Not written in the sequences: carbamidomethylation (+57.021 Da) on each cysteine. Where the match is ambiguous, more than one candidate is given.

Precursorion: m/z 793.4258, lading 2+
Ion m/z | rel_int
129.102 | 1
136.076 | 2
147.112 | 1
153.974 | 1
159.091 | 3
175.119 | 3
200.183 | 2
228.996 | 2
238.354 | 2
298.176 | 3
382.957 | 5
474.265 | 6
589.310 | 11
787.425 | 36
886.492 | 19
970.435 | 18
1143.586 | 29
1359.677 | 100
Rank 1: LISEEQVEALVAER [good]
Calculated mass: 1584.8359 Da | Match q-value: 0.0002 | Protein: Uncharacterized protein (CHLRE_17g723250v5, A0A2K3CQG3) | Residues: 732-745 | Order not shown by the fragments: S3-E4, E5-Q6, E8-L10, V11-E13
Peak assignments: 175.12 = y1, 474.27 = y4, 787.43 = y7, 886.49 = y8, 1143.59 = y10, 1359.68 = y12

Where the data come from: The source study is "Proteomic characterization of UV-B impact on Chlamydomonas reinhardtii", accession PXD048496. In terms of species, the sample is from Chlamydomonas reinhardtii. Sample details: material: cells, membrane-enriched pellet; treatment: UV-B; time: 16 h; medium: High Salt Medium. Digested with trypsin. Acquired on Q Exactive HF.